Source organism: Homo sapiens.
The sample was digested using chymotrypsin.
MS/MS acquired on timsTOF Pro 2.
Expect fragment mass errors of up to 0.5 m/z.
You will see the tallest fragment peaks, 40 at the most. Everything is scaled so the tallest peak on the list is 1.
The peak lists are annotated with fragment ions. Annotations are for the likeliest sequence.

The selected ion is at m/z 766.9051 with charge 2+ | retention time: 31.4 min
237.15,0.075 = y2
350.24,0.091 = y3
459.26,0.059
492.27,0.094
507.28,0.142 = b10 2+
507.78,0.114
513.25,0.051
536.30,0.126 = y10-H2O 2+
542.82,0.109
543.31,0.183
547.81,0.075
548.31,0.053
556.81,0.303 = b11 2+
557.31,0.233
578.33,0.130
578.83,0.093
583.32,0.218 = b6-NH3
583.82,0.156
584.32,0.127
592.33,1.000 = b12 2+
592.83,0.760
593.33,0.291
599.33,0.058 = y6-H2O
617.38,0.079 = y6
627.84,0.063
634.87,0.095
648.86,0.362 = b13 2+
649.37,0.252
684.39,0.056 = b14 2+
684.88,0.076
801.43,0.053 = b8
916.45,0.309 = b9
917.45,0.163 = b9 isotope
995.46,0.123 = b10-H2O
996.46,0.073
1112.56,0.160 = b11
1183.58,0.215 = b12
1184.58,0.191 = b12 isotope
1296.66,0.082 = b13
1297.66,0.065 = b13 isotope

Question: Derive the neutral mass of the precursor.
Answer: The expression (m/z − 1.00728) × 2 evaluates to 1531.796 Da.

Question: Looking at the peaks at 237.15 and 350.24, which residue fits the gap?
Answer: Peak-to-peak difference 113.09; matches leucine or isoleucine (L/I), residue mass 113.08.

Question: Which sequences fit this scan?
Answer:
- SLAATRSNDPVAIAF (confidence 99%)

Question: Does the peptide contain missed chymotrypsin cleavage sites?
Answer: n = 1; after L2.

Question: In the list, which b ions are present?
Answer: b8, b9, b10, b11, b12, b13 and b14.